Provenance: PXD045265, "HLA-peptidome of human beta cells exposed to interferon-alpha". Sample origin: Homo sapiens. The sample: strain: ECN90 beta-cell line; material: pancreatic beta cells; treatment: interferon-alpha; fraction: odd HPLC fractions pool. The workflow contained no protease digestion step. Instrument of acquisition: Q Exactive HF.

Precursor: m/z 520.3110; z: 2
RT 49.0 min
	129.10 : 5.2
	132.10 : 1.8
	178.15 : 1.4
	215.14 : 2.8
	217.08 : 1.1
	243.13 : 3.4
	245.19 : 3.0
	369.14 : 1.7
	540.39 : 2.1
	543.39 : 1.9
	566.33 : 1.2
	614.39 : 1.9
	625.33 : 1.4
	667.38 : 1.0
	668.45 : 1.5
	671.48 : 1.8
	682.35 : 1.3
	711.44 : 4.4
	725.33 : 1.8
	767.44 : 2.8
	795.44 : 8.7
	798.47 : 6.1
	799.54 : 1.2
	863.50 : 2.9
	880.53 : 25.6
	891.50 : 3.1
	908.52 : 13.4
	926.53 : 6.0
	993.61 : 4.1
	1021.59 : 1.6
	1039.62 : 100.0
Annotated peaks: [(132.10, "y1"), (245.19, "y2"), (543.39, "y5"), (671.48, "y6"), (799.54, "y7"), (369.14, "b3"), (625.33, "b5"), (682.35, "b6"), (795.44, "b7"), (908.52, "b8"), (891.50, "b8-NH3"), (767.44, "a7"), (880.53, "a8"), (1039.62, "precursor")]
First choice: [Gln->pyro-Glu]-QEQKKGLLI
Certainty: 99%
Lower-ranked matches: none
Modifications: cyclisation to pyroglutamate on the N-terminus; Chemical formula: C47H82N12O14; Theoretical neutral mass: 1038.6073 Da; Protein match: AP-4 complex accessory subunit RUSC1 (RUSC1, Q9BVN2); Residues: 481-489; Species: Homo sapiens; Precursor neutral mass: 1038.607 Da; Residues the ladder does not order: Q1-E2